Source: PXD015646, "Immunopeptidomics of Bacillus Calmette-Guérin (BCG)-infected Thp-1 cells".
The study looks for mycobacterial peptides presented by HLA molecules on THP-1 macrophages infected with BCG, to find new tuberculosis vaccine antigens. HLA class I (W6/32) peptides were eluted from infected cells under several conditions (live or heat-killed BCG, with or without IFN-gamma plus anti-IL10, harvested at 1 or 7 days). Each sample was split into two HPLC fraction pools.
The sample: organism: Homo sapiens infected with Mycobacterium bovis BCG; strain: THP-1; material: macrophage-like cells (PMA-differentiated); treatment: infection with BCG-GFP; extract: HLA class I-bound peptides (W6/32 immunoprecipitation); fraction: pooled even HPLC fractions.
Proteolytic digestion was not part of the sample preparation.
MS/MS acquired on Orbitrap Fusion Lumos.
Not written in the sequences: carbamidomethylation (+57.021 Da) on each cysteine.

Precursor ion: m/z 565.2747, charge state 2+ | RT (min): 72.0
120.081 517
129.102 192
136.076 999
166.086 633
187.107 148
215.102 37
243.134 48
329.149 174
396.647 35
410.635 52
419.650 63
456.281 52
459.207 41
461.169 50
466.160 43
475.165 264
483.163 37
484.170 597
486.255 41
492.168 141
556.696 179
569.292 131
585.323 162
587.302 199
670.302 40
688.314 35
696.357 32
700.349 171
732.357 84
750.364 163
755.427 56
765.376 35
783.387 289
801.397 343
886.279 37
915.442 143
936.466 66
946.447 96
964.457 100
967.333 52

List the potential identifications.
1) DVKLEDTYF (confidence 0.99)

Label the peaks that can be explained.
166.086 [y(1)], 329.149 [y(2)], 915.442 [y(7)], 215.102 [b(2)], 456.281 [b(4)], 585.323 [b(5)], 700.349 [b(6)], 801.397 [b(7)], 964.457 [b(8)], 783.387 [b(7)-H2O], 946.447 [b(8)-H2O], 187.107 [a(2)], 936.466 [a(8)], 243.134 [int(LE)], 459.207 [int(LEDT)], 486.255 [int(KLED)], 120.081 [immonium F], 136.076 [immonium Y]